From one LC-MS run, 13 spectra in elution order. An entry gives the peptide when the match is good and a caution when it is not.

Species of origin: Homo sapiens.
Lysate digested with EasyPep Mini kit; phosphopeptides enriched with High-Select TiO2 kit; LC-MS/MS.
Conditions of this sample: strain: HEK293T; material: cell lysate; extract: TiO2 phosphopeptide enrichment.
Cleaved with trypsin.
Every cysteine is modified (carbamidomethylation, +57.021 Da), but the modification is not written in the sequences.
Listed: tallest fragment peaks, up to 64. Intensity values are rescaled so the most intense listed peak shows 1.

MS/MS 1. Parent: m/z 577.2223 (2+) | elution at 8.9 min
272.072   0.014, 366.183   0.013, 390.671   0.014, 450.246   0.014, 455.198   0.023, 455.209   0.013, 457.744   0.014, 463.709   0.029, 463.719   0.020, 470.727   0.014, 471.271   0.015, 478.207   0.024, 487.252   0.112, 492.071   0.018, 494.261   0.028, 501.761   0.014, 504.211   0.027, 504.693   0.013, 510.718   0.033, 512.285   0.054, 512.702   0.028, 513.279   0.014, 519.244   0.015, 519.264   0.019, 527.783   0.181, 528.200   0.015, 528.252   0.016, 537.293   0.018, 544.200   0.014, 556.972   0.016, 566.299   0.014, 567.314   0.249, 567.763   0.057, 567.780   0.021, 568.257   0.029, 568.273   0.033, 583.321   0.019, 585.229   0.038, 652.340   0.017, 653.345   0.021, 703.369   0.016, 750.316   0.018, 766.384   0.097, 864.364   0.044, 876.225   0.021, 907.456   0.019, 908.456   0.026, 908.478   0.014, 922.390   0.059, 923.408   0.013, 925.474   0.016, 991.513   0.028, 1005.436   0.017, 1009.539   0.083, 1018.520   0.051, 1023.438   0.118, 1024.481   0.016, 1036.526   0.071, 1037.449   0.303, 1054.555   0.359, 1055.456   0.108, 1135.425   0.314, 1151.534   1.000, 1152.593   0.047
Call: ECNS(ph)ADHIK
Chance of being right: 90%
Fragment annotation:
272.072   0.014 b2-H2O, 366.183   0.013 ?, 390.671   0.014 ?, 450.246   0.014 ?, 455.198   0.023 ?, 455.209   0.013 ?, 457.744   0.014 ?, 463.709   0.029 y8-H3PO4²⁺, 463.719   0.020 ?, 470.727   0.014 ?, 471.271   0.015 ?, 478.207   0.024 ?, 487.252   0.112 ?, 492.071   0.018 ?, 494.261   0.028 ?, 501.761   0.014 ?, 504.211   0.027 ?, 504.693   0.013 ?, 510.718   0.033 ?, 512.285   0.054 y4, 512.702   0.028 y8²⁺, 513.279   0.014 ?, 519.244   0.015 ?, 519.264   0.019 ?, 527.783   0.181 ?, 528.200   0.015 ?, 528.252   0.016 ?, 537.293   0.018 ?, 544.200   0.014 ?, 556.972   0.016 ?, 566.299   0.014 y5-NH3, 567.314   0.249 ?, 567.763   0.057 ?, 567.780   0.021 ?, 568.257   0.029 ?, 568.273   0.033 ?, 583.321   0.019 y5, 585.229   0.038 ?, 652.340   0.017 y6-H3PO4, 653.345   0.021 ?, 703.369   0.016 ?, 750.316   0.018 y6, 766.384   0.097 y7-H3PO4, 864.364   0.044 y7, 876.225   0.021 ?, 907.456   0.019 ?, 908.456   0.026 ?, 908.478   0.014 ?, 922.390   0.059 ?, 923.408   0.013 ?, 925.474   0.016 ?, 991.513   0.028 ?, 1005.436   0.017 ?, 1009.539   0.083 ?, 1018.520   0.051 ?, 1023.438   0.118 ?, 1024.481   0.016 ?, 1036.526   0.071 ?, 1037.449   0.303 ?, 1054.555   0.359 ?, 1055.456   0.108 ?, 1135.425   0.314 ?, 1151.534   1.000 ?, 1152.593   0.047 ?

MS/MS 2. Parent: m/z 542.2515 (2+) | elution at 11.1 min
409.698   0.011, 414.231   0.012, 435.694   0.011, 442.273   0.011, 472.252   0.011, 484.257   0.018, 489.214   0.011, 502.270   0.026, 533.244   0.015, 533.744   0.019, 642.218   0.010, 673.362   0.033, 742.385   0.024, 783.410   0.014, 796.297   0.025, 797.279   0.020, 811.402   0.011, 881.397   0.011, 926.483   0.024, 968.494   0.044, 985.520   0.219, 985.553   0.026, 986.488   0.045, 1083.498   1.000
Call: SRS(ph)GSSPGLR
Chance of being right: 55%
Other candidates: S(ph)RSGSSPGLR - 25%; SRSGSS(ph)PGLR - 5%; other - 15%
The doubt is over which residue is modified.
Fragment annotation, taking the likeliest candidate:
409.698   0.011 ?, 414.231   0.012 ?, 435.694   0.011 ?, 442.273   0.011 y4, 472.252   0.011 ?, 484.257   0.018 ?, 489.214   0.011 ?, 502.270   0.026 ?, 533.244   0.015 precursor-H2O²⁺, 533.744   0.019 precursor-NH3²⁺, 642.218   0.010 b6, 673.362   0.033 y7, 742.385   0.024 y8-H3PO4, 783.410   0.014 ?, 796.297   0.025 b8, 797.279   0.020 ?, 811.402   0.011 b9-H3PO4, 881.397   0.011 ?, 926.483   0.024 ?, 968.494   0.044 ?, 985.520   0.219 ?, 985.553   0.026 ?, 986.488   0.045 ?, 1083.498   1.000 precursor

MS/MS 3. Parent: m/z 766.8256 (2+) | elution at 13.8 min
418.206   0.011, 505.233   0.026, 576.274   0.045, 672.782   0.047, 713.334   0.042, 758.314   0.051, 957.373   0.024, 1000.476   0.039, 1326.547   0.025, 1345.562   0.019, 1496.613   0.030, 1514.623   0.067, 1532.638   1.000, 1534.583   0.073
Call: STTY(ph)SSLHASENR
Chance of being right: 90%
Other candidates: STT(ph)YSSLHASENR - 5%
The doubt is over which residue is modified.
Fragment annotation, taking the likeliest candidate:
418.206   0.011 y3, 505.233   0.026 y4, 576.274   0.045 y5, 672.782   0.047 y11²⁺, 713.334   0.042 y6, 758.314   0.051 precursor-NH3²⁺, 957.373   0.024 b8, 1000.476   0.039 y9, 1326.547   0.025 y11-H2O, 1345.562   0.019 ?, 1496.613   0.030 ?, 1514.623   0.067 ?, 1532.638   1.000 precursor, 1534.583   0.073 ?

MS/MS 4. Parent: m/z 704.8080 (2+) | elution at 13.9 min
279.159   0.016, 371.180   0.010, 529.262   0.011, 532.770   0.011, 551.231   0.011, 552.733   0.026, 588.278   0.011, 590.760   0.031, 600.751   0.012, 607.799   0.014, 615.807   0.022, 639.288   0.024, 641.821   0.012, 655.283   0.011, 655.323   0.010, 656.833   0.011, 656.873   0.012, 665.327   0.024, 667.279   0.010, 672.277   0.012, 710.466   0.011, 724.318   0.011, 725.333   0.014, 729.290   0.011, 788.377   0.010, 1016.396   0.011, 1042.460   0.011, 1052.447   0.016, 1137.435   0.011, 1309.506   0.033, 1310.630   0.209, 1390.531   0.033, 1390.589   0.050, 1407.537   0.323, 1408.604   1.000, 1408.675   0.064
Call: MPQPSSGRES(ph)PR
Chance of being right: 75%
Other candidates: MPQPS(ph)SGRESPR - 10%; MPQPSS(ph)GRESPR - 5%
The doubt is over which residue is modified.
Fragment annotation, taking the likeliest candidate:
279.159   0.016 ?, 371.180   0.010 ?, 529.262   0.011 ?, 532.770   0.011 ?, 551.231   0.011 ?, 552.733   0.026 ?, 588.278   0.011 ?, 590.760   0.031 y10²⁺, 600.751   0.012 ?, 607.799   0.014 ?, 615.807   0.022 ?, 639.288   0.024 y11²⁺, 641.821   0.012 ?, 655.283   0.011 ?, 655.323   0.010 ?, 656.833   0.011 ?, 656.873   0.012 ?, 665.327   0.024 ?, 667.279   0.010 b7-H2O, 672.277   0.012 ?, 710.466   0.011 ?, 724.318   0.011 y5, 725.333   0.014 ?, 729.290   0.011 ?, 788.377   0.010 ?, 1016.396   0.011 ?, 1042.460   0.011 ?, 1052.447   0.016 y9, 1137.435   0.011 b10, 1309.506   0.033 ?, 1310.630   0.209 ?, 1390.531   0.033 ?, 1390.589   0.050 ?, 1407.537   0.323 ?, 1408.604   1.000 precursor, 1408.675   0.064 ?

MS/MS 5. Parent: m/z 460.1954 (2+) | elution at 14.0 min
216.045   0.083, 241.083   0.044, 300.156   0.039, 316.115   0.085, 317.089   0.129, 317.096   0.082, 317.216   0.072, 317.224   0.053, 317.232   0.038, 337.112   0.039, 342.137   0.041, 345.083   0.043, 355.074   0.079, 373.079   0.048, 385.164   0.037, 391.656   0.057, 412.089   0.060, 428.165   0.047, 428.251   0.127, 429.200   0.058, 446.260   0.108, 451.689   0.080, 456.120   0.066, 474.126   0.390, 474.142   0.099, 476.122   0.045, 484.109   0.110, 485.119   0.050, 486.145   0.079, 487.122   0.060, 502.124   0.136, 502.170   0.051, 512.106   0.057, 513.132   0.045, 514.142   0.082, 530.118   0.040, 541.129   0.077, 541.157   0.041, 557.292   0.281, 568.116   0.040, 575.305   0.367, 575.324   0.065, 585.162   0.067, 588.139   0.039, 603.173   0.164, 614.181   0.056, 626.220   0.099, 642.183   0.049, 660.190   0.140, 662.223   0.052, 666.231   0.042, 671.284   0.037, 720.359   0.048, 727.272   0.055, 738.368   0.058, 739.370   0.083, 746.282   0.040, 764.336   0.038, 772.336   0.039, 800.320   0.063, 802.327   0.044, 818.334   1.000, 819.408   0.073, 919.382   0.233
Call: TY(ph)EEGLK
Chance of being right: 99%
Fragment annotation:
216.045   0.083 ?, 241.083   0.044 ?, 300.156   0.039 EGL internal, 316.115   0.085 EEG internal, 317.089   0.129 a2, 317.096   0.082 ?, 317.216   0.072 y3, 317.224   0.053 ?, 317.232   0.038 ?, 337.112   0.039 ?, 342.137   0.041 ?, 345.083   0.043 b2, 355.074   0.079 ?, 373.079   0.048 Y(ph)E internal, 385.164   0.037 ?, 391.656   0.057 ?, 412.089   0.060 ?, 428.165   0.047 ?, 428.251   0.127 y4-H2O, 429.200   0.058 EEGL internal, 446.260   0.108 y4, 451.689   0.080 precursor-NH3²⁺, 456.120   0.066 b3-H2O, 474.126   0.390 b3, 474.142   0.099 ?, 476.122   0.045 ?, 484.109   0.110 Y(ph)EE-H2O internal, 485.119   0.050 ?, 486.145   0.079 ?, 487.122   0.060 ?, 502.124   0.136 Y(ph)EE internal, 502.170   0.051 ?, 512.106   0.057 ?, 513.132   0.045 ?, 514.142   0.082 ?, 530.118   0.040 ?, 541.129   0.077 ?, 541.157   0.041 ?, 557.292   0.281 y5-H2O, 568.116   0.040 ?, 575.305   0.367 y5, 575.324   0.065 ?, 585.162   0.067 b4-H2O, 588.139   0.039 ?, 603.173   0.164 b4, 614.181   0.056 ?, 626.220   0.099 ?, 642.183   0.049 b5-H2O, 660.190   0.140 b5, 662.223   0.052 ?, 666.231   0.042 ?, 671.284   0.037 ?, 720.359   0.048 ?, 727.272   0.055 ?, 738.368   0.058 ?, 739.370   0.083 ?, 746.282   0.040 ?, 764.336   0.038 ?, 772.336   0.039 ?, 800.320   0.063 y6-H2O, 802.327   0.044 ?, 818.334   1.000 y6, 819.408   0.073 ?, 919.382   0.233 precursor

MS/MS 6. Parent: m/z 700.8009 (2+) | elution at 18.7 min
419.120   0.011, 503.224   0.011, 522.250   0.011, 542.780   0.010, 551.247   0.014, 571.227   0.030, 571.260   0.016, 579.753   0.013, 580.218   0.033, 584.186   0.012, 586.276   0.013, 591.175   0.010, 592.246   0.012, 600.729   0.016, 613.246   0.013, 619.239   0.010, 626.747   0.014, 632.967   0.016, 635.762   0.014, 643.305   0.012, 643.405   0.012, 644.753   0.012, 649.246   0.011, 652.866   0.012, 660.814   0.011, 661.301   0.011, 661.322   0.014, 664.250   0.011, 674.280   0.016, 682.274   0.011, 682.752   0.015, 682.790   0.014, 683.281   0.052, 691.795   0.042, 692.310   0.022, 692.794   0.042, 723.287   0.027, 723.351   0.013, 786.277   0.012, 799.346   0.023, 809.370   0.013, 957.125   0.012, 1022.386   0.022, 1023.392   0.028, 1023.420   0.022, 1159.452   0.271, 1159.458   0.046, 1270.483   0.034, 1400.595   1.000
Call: LQHTY(ph)LCEEK
Chance of being right: 90%
Fragment annotation:
419.120   0.011 CEE internal, 503.224   0.011 ?, 522.250   0.011 ?, 542.780   0.010 ?, 551.247   0.014 ?, 571.227   0.030 y8-H2O²⁺, 571.260   0.016 ?, 579.753   0.013 ?, 580.218   0.033 y8²⁺, 584.186   0.012 ?, 586.276   0.013 ?, 591.175   0.010 ?, 592.246   0.012 ?, 600.729   0.016 ?, 613.246   0.013 ?, 619.239   0.010 b9-NH3²⁺, 626.747   0.014 ?, 632.967   0.016 ?, 635.762   0.014 ?, 643.305   0.012 ?, 643.405   0.012 ?, 644.753   0.012 ?, 649.246   0.011 ?, 652.866   0.012 ?, 660.814   0.011 ?, 661.301   0.011 ?, 661.322   0.014 ?, 664.250   0.011 ?, 674.280   0.016 ?, 682.274   0.011 ?, 682.752   0.015 ?, 682.790   0.014 ?, 683.281   0.052 ?, 691.795   0.042 precursor-H2O²⁺, 692.310   0.022 ?, 692.794   0.042 ?, 723.287   0.027 b5, 723.351   0.013 ?, 786.277   0.012 ?, 799.346   0.023 ?, 809.370   0.013 ?, 957.125   0.012 ?, 1022.386   0.022 y7, 1023.392   0.028 y7 iso1, 1023.420   0.022 ?, 1159.452   0.271 y8, 1159.458   0.046 ?, 1270.483   0.034 y9-NH3, 1400.595   1.000 precursor

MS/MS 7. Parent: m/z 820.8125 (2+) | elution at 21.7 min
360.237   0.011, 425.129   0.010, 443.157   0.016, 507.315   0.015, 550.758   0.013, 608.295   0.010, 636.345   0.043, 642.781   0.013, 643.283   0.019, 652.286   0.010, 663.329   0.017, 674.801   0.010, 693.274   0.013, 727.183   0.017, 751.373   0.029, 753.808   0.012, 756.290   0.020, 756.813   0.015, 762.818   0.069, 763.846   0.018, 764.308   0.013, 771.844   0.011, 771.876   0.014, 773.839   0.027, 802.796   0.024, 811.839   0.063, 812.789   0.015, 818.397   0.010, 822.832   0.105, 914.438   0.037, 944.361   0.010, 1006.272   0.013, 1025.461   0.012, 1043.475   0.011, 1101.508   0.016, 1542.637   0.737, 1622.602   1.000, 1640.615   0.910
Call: EES(ph)DGEYDEFGRK
Chance of being right: 90%
Fragment annotation:
360.237   0.011 y3, 425.129   0.010 ?, 443.157   0.016 ?, 507.315   0.015 ?, 550.758   0.013 y9²⁺, 608.295   0.010 ?, 636.345   0.043 y5, 642.781   0.013 y11-H3PO4²⁺, 643.283   0.019 y11-H3PO4²⁺ iso1, 652.286   0.010 ?, 663.329   0.017 ?, 674.801   0.010 ?, 693.274   0.013 ?, 727.183   0.017 b6, 751.373   0.029 y6, 753.808   0.012 ?, 756.290   0.020 y12²⁺, 756.813   0.015 ?, 762.818   0.069 ?, 763.846   0.018 ?, 764.308   0.013 ?, 771.844   0.011 ?, 771.876   0.014 ?, 773.839   0.027 ?, 802.796   0.024 ?, 811.839   0.063 ?, 812.789   0.015 ?, 818.397   0.010 ?, 822.832   0.105 ?, 914.438   0.037 y7, 944.361   0.010 ?, 1006.272   0.013 ?, 1025.461   0.012 y8-H2O, 1043.475   0.011 y8, 1101.508   0.016 ?, 1542.637   0.737 ?, 1622.602   1.000 ?, 1640.615   0.910 precursor

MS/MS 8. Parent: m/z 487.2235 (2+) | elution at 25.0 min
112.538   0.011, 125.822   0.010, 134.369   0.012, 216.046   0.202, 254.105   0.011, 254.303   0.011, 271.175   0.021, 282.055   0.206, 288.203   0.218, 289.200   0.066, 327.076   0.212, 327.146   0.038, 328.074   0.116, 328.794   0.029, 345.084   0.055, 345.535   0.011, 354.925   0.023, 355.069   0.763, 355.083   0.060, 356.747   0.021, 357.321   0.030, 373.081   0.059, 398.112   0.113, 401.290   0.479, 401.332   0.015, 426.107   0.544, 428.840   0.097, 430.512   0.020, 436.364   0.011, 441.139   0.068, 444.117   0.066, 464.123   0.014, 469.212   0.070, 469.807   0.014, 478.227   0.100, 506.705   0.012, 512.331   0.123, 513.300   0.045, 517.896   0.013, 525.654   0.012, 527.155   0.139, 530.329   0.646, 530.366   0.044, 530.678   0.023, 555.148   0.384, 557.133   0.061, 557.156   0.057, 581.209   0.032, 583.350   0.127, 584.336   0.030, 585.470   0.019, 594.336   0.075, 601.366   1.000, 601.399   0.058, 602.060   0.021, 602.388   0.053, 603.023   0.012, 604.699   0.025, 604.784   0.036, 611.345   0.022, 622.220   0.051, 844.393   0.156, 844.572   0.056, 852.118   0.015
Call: EY(ph)AEIIR
Chance of being right: 99%
Fragment annotation:
112.538   0.011 ?, 125.822   0.010 ?, 134.369   0.012 ?, 216.046   0.202 ?, 254.105   0.011 ?, 254.303   0.011 ?, 271.175   0.021 y2-NH3, 282.055   0.206 ?, 288.203   0.218 y2, 289.200   0.066 ?, 327.076   0.212 ?, 327.146   0.038 ?, 328.074   0.116 ?, 328.794   0.029 ?, 345.084   0.055 a2, 345.535   0.011 ?, 354.925   0.023 ?, 355.069   0.763 b2-H2O, 355.083   0.060 ?, 356.747   0.021 ?, 357.321   0.030 ?, 373.081   0.059 b2, 398.112   0.113 ?, 401.290   0.479 y3, 401.332   0.015 ?, 426.107   0.544 b3-H2O, 428.840   0.097 ?, 430.512   0.020 ?, 436.364   0.011 ?, 441.139   0.068 ?, 444.117   0.066 b3, 464.123   0.014 ?, 469.212   0.070 ?, 469.807   0.014 ?, 478.227   0.100 precursor-H2O²⁺, 506.705   0.012 ?, 512.331   0.123 ?, 513.300   0.045 y4-NH3, 517.896   0.013 ?, 525.654   0.012 ?, 527.155   0.139 ?, 530.329   0.646 y4, 530.366   0.044 ?, 530.678   0.023 ?, 555.148   0.384 b4-H2O, 557.133   0.061 ?, 557.156   0.057 ?, 581.209   0.032 ?, 583.350   0.127 y5-H2O, 584.336   0.030 y5-NH3, 585.470   0.019 ?, 594.336   0.075 ?, 601.366   1.000 y5, 601.399   0.058 ?, 602.060   0.021 ?, 602.388   0.053 ?, 603.023   0.012 ?, 604.699   0.025 ?, 604.784   0.036 ?, 611.345   0.022 ?, 622.220   0.051 ?, 844.393   0.156 y6, 844.572   0.056 ?, 852.118   0.015 ?

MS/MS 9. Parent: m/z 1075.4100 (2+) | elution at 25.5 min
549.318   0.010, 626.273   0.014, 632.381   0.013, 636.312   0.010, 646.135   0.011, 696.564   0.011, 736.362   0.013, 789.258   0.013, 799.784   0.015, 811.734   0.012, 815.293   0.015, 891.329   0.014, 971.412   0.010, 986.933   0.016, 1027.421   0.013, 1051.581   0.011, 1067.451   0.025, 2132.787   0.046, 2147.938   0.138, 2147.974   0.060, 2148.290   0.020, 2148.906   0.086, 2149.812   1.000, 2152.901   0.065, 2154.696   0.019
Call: S(ph)EAGHASS(ph)PDSEVTSLCQK
Chance of being right: 30%
Other candidates: SEAGHAS(ph)S(ph)PDSEVTSLCQK - 10%; S(ph)EAGHASSPDS(ph)EVTSLCQK - 5%; S(ph)EAGHAS(ph)SPDSEVTSLCQK - 5%; other - 50%
The doubt is over which residue is modified.
Fragment annotation, taking the likeliest candidate:
549.318   0.010 ?, 626.273   0.014 ?, 632.381   0.013 ?, 636.312   0.010 ?, 646.135   0.011 ?, 696.564   0.011 ?, 736.362   0.013 y6, 789.258   0.013 b8-H3PO4, 799.784   0.015 ?, 811.734   0.012 ?, 815.293   0.015 ?, 891.329   0.014 ?, 971.412   0.010 ?, 986.933   0.016 ?, 1027.421   0.013 ?, 1051.581   0.011 ?, 1067.451   0.025 ?, 2132.787   0.046 ?, 2147.938   0.138 ?, 2147.974   0.060 ?, 2148.290   0.020 ?, 2148.906   0.086 ?, 2149.812   1.000 precursor, 2152.901   0.065 ?, 2154.696   0.019 ?

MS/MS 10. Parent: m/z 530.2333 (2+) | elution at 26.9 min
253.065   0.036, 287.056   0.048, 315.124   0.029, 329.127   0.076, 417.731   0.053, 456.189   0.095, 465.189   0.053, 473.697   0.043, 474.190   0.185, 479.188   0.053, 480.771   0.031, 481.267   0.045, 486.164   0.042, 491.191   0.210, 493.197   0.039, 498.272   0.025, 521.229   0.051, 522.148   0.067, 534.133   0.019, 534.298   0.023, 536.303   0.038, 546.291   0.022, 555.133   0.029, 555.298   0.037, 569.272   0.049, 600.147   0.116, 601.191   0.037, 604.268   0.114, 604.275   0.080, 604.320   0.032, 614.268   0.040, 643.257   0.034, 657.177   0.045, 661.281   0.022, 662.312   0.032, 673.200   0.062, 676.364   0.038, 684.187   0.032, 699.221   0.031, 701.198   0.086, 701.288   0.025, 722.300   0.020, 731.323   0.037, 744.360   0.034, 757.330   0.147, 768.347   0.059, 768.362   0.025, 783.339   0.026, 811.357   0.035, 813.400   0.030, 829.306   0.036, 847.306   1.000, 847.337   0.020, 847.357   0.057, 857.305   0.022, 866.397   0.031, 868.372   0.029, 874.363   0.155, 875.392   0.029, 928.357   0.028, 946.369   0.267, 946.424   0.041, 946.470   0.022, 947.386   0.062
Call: IVY(ph)LY(ph)TK
Chance of being right: 98%
Fragment annotation:
253.065   0.036 ?, 287.056   0.048 ?, 315.124   0.029 ?, 329.127   0.076 ?, 417.731   0.053 ?, 456.189   0.095 b3, 465.189   0.053 ?, 473.697   0.043 ?, 474.190   0.185 ?, 479.188   0.053 ?, 480.771   0.031 ?, 481.267   0.045 ?, 486.164   0.042 ?, 491.191   0.210 y3, 493.197   0.039 ?, 498.272   0.025 ?, 521.229   0.051 precursor-H2O²⁺, 522.148   0.067 ?, 534.133   0.019 ?, 534.298   0.023 ?, 536.303   0.038 ?, 546.291   0.022 ?, 555.133   0.029 ?, 555.298   0.037 ?, 569.272   0.049 b4, 600.147   0.116 Y(ph)LY(ph) internal, 601.191   0.037 ?, 604.268   0.114 ?, 604.275   0.080 y4, 604.320   0.032 ?, 614.268   0.040 ?, 643.257   0.034 ?, 657.177   0.045 ?, 661.281   0.022 ?, 662.312   0.032 ?, 673.200   0.062 ?, 676.364   0.038 ?, 684.187   0.032 ?, 699.221   0.031 VY(ph)LY(ph) internal, 701.198   0.086 Y(ph)LY(ph)T internal, 701.288   0.025 ?, 722.300   0.020 ?, 731.323   0.037 ?, 744.360   0.034 ?, 757.330   0.147 ?, 768.347   0.059 ?, 768.362   0.025 ?, 783.339   0.026 ?, 811.357   0.035 ?, 813.400   0.030 ?, 829.306   0.036 ?, 847.306   1.000 y5, 847.337   0.020 ?, 847.357   0.057 ?, 857.305   0.022 ?, 866.397   0.031 ?, 868.372   0.029 ?, 874.363   0.155 ?, 875.392   0.029 ?, 928.357   0.028 y6-H2O, 946.369   0.267 y6, 946.424   0.041 ?, 946.470   0.022 ?, 947.386   0.062 ?

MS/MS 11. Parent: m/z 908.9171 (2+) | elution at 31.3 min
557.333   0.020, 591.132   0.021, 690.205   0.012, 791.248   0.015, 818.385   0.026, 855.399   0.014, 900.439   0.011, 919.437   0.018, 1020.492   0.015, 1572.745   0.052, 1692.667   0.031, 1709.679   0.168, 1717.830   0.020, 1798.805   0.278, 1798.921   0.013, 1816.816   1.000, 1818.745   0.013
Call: EDPNRLYY(ph)EPAELK
Chance of being right: 35%
Other candidates: EDPNRLY(ph)YEPAELK - 25%; other - 40%
The doubt is over which residue is modified.
Fragment annotation, taking the likeliest candidate:
557.333   0.020 y5, 591.132   0.021 ?, 690.205   0.012 ?, 791.248   0.015 ?, 818.385   0.026 ?, 855.399   0.014 ?, 900.439   0.011 ?, 919.437   0.018 ?, 1020.492   0.015 ?, 1572.745   0.052 y12, 1692.667   0.031 ?, 1709.679   0.168 ?, 1717.830   0.020 ?, 1798.805   0.278 ?, 1798.921   0.013 ?, 1816.816   1.000 precursor, 1818.745   0.013 ?

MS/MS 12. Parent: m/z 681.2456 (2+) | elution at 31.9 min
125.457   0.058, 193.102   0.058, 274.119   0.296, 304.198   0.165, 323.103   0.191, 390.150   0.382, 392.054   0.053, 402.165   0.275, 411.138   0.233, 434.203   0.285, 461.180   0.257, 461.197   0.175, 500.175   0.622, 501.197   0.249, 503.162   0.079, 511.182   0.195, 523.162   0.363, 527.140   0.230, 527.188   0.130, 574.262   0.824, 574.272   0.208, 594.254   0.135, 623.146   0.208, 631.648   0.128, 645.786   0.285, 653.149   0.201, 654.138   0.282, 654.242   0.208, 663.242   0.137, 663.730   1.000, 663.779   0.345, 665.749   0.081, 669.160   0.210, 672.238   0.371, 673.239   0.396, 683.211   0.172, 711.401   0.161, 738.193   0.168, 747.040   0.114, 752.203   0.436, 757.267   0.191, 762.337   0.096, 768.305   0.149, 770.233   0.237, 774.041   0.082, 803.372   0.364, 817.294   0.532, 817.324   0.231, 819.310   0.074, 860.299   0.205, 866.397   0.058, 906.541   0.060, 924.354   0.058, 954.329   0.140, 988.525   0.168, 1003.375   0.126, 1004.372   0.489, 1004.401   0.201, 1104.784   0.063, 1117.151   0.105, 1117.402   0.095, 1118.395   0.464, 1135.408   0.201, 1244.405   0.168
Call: ENDWY(ph)LAY(ph)K
Chance of being right: 99%
Fragment annotation:
125.457   0.058 ?, 193.102   0.058 ?, 274.119   0.296 ?, 304.198   0.165 ?, 323.103   0.191 ?, 390.150   0.382 y2, 392.054   0.053 ?, 402.165   0.275 ?, 411.138   0.233 ?, 434.203   0.285 ?, 461.180   0.257 y3, 461.197   0.175 ?, 500.175   0.622 ?, 501.197   0.249 ?, 503.162   0.079 ?, 511.182   0.195 ?, 523.162   0.363 ?, 527.140   0.230 ?, 527.188   0.130 b4-H2O, 574.262   0.824 y4, 574.272   0.208 ?, 594.254   0.135 ?, 623.146   0.208 ?, 631.648   0.128 ?, 645.786   0.285 ?, 653.149   0.201 ?, 654.138   0.282 ?, 654.242   0.208 ?, 663.242   0.137 ?, 663.730   1.000 ?, 663.779   0.345 ?, 665.749   0.081 ?, 669.160   0.210 ?, 672.238   0.371 precursor-H2O²⁺, 673.239   0.396 ?, 683.211   0.172 ?, 711.401   0.161 ?, 738.193   0.168 ?, 747.040   0.114 ?, 752.203   0.436 ?, 757.267   0.191 ?, 762.337   0.096 ?, 768.305   0.149 ?, 770.233   0.237 ?, 774.041   0.082 ?, 803.372   0.364 ?, 817.294   0.532 y5, 817.324   0.231 ?, 819.310   0.074 ?, 860.299   0.205 ?, 866.397   0.058 ?, 906.541   0.060 ?, 924.354   0.058 ?, 954.329   0.140 b7-H2O, 988.525   0.168 ?, 1003.375   0.126 y6, 1004.372   0.489 ?, 1004.401   0.201 ?, 1104.784   0.063 ?, 1117.151   0.105 ?, 1117.402   0.095 ?, 1118.395   0.464 y7, 1135.408   0.201 ?, 1244.405   0.168 ?

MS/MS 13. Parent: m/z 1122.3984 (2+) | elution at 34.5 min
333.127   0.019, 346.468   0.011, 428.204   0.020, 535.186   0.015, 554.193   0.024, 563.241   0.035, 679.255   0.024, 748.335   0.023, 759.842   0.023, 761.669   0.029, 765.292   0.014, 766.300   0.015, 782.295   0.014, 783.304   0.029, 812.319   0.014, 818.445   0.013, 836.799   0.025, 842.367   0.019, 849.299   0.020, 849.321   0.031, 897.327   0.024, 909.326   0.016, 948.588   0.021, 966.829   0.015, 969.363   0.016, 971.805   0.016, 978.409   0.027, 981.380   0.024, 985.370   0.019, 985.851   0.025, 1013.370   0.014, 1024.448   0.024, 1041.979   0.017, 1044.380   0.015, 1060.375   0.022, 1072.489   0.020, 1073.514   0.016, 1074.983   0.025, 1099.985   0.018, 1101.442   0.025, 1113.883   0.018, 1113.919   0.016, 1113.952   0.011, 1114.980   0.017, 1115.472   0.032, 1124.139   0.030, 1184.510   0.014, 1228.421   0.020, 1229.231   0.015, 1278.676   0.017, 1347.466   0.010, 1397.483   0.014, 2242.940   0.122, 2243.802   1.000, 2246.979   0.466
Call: SMGYDDLDYGM(ox)MSDY(ph)GTAR
Chance of being right: 30%
Other candidates: SMGYDDLDYGMM(ox)S(ph)DYGTAR - 25%; SMGYDDLDYGMM(ox)SDY(ph)GTAR - 25%; SMGYDDLDYGMM(ox)SDYGT(ph)AR - 10%; other - 10%
The doubt is over which residue is modified.
Fragment annotation, taking the likeliest candidate:
333.127   0.019 ?, 346.468   0.011 ?, 428.204   0.020 ?, 535.186   0.015 ?, 554.193   0.024 b5, 563.241   0.035 ?, 679.255   0.024 ?, 748.335   0.023 ?, 759.842   0.023 ?, 761.669   0.029 ?, 765.292   0.014 ?, 766.300   0.015 ?, 782.295   0.014 b7, 783.304   0.029 ?, 812.319   0.014 ?, 818.445   0.013 ?, 836.799   0.025 y14-H2O²⁺, 842.367   0.019 ?, 849.299   0.020 ?, 849.321   0.031 y7, 897.327   0.024 b8, 909.326   0.016 ?, 948.588   0.021 ?, 966.829   0.015 ?, 969.363   0.016 ?, 971.805   0.016 ?, 978.409   0.027 ?, 981.380   0.024 ?, 985.370   0.019 ?, 985.851   0.025 ?, 1013.370   0.014 y17²⁺, 1024.448   0.024 ?, 1041.979   0.017 ?, 1044.380   0.015 ?, 1060.375   0.022 b9, 1072.489   0.020 ?, 1073.514   0.016 ?, 1074.983   0.025 ?, 1099.985   0.018 ?, 1101.442   0.025 ?, 1113.883   0.018 precursor-NH3²⁺, 1113.919   0.016 ?, 1113.952   0.011 ?, 1114.980   0.017 ?, 1115.472   0.032 ?, 1124.139   0.030 ?, 1184.510   0.014 ?, 1228.421   0.020 ?, 1229.231   0.015 ?, 1278.676   0.017 ?, 1347.466   0.010 y11, 1397.483   0.014 ?, 2242.940   0.122 ?, 2243.802   1.000 precursor, 2246.979   0.466 ?